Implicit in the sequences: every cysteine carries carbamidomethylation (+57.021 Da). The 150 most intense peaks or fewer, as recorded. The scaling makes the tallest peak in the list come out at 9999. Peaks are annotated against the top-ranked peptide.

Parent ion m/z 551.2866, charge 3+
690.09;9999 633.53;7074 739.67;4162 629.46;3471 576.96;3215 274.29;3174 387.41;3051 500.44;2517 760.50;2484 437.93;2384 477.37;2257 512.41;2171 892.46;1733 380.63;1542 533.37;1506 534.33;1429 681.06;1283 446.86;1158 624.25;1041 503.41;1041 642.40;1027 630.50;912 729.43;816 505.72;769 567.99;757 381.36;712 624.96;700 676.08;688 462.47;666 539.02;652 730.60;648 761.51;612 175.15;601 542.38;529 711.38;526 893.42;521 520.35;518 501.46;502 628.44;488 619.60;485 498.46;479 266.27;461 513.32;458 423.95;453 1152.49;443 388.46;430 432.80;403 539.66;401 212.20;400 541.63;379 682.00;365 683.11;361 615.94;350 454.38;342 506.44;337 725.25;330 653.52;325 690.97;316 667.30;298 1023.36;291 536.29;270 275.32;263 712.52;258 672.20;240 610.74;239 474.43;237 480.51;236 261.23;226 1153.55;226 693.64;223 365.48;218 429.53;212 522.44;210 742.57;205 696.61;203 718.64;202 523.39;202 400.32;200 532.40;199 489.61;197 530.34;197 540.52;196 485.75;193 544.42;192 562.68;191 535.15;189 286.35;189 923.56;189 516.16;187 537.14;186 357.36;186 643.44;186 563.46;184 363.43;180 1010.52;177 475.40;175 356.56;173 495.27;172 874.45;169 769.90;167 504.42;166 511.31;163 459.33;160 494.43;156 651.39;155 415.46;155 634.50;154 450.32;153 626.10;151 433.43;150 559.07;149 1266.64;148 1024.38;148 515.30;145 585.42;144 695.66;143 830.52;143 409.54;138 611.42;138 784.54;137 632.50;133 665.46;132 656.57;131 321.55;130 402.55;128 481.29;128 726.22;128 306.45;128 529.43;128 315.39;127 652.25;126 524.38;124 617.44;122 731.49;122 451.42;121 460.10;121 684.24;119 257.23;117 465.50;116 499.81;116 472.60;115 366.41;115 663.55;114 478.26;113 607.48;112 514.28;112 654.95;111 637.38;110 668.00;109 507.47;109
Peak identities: 175.15 (y1) | 274.29 (y2) | 387.41 (y3) | 500.44 (y4) | 629.46 (y5) | 760.50 (y6) | 380.63 (y6(2+)) | 462.47 (y7(2+)) | 400.32 (b3) | 642.40 (b5) | 729.43 (b6) | 892.46 (b7) | 446.86 (b7(2+)) | 512.41 (b8(2+)) | 1152.49 (b9) | 576.96 (b9(2+)) | 633.53 (b10(2+)) | 690.09 (b11(2+)) | 739.67 (b12(2+)) | 711.38 (b6-H2O) | 437.93 (b7-H2O(2+)) | 503.41 (b8-H2O(2+)) | 681.06 (b11-H2O(2+)) | 624.25 (b10-H2O(2+) or b5-H2O) | 388.46 (y3 iso1) | 501.46 (y4 iso1) | 630.50 (y5 iso1) | 643.44 (b5 iso1) | 712.52 (b6-H2O iso1) | 761.51 (y6 iso1) | 893.42 (b7 iso1) | 1153.55 (b9 iso1)
Leading candidate: RNELESYMELLVR (secure, 99%)
Explained intensity: 64%
Measured neutral mass: 1650.838 Da
Residues whose order the peaks leave open: R1-E3, L4-E5

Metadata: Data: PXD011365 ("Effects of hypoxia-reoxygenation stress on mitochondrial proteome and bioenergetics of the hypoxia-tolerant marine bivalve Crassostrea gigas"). The biological source of the sample is Magallana gigas. Experimental condition: material: gill mitochondria; extract: phosphoprotein-enriched mitochondrial proteins. The protease here was trypsin. MS2 resolution: low (0.5 m/z tolerance).